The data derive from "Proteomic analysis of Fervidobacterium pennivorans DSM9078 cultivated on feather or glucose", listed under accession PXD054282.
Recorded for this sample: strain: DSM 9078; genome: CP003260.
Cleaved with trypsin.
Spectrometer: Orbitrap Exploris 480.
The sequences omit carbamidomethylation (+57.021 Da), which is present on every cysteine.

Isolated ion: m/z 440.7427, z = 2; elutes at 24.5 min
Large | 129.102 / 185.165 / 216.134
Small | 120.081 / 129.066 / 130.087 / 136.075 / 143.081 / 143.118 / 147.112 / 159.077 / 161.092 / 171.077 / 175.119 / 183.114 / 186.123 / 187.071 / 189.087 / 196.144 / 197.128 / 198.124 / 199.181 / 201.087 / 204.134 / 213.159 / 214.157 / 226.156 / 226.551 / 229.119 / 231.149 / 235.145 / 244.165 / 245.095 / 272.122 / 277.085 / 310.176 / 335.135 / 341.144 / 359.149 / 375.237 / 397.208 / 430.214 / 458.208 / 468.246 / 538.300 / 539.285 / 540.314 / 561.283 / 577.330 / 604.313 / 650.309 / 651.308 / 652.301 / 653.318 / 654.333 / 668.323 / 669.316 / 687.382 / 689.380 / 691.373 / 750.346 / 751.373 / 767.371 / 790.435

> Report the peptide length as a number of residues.
Its length is 8 residues.

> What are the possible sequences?
1) LVEAASKY (0.99)

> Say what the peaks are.
136.075	Y immonium
185.165	a_2
213.159	b_2
272.122	int EAA
310.176	y_2
397.208	y_3
468.246	y_4
539.285	y_5
650.309	y_6-H2O
668.323	y_6

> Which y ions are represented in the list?
y2, y3, y4, y5 and y6.